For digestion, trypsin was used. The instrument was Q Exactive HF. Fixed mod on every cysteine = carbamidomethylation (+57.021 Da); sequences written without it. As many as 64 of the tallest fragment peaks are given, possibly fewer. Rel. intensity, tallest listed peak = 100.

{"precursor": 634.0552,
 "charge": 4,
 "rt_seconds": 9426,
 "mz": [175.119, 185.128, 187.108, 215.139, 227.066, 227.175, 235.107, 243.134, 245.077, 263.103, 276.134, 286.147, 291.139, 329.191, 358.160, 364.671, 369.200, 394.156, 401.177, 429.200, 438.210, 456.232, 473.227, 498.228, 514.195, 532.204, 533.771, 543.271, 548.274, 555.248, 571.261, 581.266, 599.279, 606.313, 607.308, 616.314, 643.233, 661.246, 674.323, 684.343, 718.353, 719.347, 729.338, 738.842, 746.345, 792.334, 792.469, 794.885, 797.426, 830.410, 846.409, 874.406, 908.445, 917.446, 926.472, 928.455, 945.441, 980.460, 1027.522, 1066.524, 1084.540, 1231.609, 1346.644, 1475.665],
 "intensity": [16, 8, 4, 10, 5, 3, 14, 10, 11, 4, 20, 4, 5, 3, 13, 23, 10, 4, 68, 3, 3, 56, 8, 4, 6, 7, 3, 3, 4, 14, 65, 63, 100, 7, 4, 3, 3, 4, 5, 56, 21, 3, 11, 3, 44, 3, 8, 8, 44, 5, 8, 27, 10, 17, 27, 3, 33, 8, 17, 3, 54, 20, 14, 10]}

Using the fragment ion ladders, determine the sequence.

The neutral mass calculated from the precursor m/z 634.0552 and charge 4+ is 2532.192 Da.

y series read C-terminus first; origin at water plus a proton (19.018):
y1 175.119: +156.101 = R
y3 369.200: +194.081 = a gap (could be G + H, in either order)
y4 456.232: +87.032 = S
y5 571.261: +115.029 = D
y6 684.343: +113.082 = L/I
y7 797.426: +113.083 = L/I
y8 926.472: +129.046 = E
y9 1027.522: +101.050 = T
y10 1084.540: +57.018 = G
y11 1231.609: +147.069 = F
y12 1346.644: +115.035 = D
From the final y ion to the whole peptide (MH+): 1186.55 = an unread stretch

With a proton (1.007) as the starting point, the b ladder from the N-terminus reads:
b2 286.147: +285.140 = a gap (could be E + R, or V + W, in either order)
b3 401.177: +115.030 = D
b4 498.228: +97.051 = P
b5 599.279: +101.051 = T
b6 746.345: +147.066 = F
b7 874.406: +128.061 = Q
b8 945.441: +71.035 = A

The complement of y 1346.644 lies 242.12 from b 945.441: a gap (could be E + L/I, or K + N, or N + Q, in either order)

Reading, N- to C-terminus: <285.140>DPTFQA<242.12>DFGTELLDS<194.081>R (unresolved stretches are given as masses). Any L could be I.

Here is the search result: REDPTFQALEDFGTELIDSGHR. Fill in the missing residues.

285.140 Da is RE, whose residues add up to 285.144.
242.12 Da is LE, whose residues add up to 242.127.
194.081 Da is GH, whose residues add up to 194.080.
Peptide mass: 2532.188 Da (calculated).

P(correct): 99%
Assignments: 599.279: b5, 401.177: b3, 571.261: y5, 581.266: b5-H2O, 684.343: y6, 456.232: y4, 1084.540: y10, 746.345: b6, 797.426: y7, 945.441: b8, 874.406: b7, 926.472: y8, 364.671: b6-H2O^2, 718.353: a6, 1231.609: y11, 276.134: internal-FQ, 917.446: a8, 1027.522: y9, 175.119: y1, 1346.644: y12, 235.107: internal-DF-CO, 358.160: internal-LED, 245.077: internal-ED, 729.338: y13-H2O^2, 243.134: internal-LE, 369.200: y3, 1475.665: y13, 215.139: internal-LE-CO, 908.445: y8-H2O, 473.227: b8^2, 185.128: internal-AL, 794.885: y14^2, 846.409: a7, 227.066: internal-ED-H2O, 291.139: b5-H2O^2, 830.410: y15^2, 263.103: internal-DF, 607.308: y11-H2O^2, 286.147: b2, 498.228: b4, 533.771: y10-H2O^2, 227.175: internal-LI, 616.314: y11^2, 429.200: b7-NH3^2, 1066.524: y10-H2O